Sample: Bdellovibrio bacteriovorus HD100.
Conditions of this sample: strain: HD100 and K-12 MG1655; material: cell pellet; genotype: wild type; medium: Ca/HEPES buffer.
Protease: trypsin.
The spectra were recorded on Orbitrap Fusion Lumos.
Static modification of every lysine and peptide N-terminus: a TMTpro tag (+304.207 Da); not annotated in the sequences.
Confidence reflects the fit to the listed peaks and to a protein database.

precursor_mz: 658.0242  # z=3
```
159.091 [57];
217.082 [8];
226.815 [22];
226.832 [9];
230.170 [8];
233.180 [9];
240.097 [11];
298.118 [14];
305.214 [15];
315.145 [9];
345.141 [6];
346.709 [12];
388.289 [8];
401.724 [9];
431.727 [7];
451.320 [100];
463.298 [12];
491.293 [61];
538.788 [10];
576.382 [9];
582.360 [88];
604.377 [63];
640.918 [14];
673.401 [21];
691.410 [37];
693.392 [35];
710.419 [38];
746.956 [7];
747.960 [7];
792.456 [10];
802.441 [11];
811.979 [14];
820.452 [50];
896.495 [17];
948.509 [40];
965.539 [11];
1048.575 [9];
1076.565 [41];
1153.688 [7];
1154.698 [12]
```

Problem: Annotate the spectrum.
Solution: y1 = 451.32; y2 = 582.36; y3 = 710.42; y4 = 896.50; b1 = 491.29; b2 = 604.38; b3 = 691.41; b4 = 820.45; b5 = 948.51; b6 = 1076.57; y3-17 = 693.39; b3-18 = 673.40; b4-18 = 802.44; a1 = 463.30; a2 = 576.38; a4 = 792.46; a6 = 1048.58; int SE = 217.08; int QW = 315.15; int SEQ = 345.14; W immonium = 159.09; intact tag = 305.21

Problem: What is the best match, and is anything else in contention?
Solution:
  WISEQQWQMK 99%

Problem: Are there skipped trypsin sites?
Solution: None present.

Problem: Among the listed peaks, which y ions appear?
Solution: y1, y2, y3 and y4.

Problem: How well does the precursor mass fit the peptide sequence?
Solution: The calculated m/z is 658.0251, so the error is -1.3 ppm.

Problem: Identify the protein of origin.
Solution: Glycosyltransferase RgtA/B/C/D-like domain-containing protein (Bd3831, Q6MGU0), residues 380 to 389.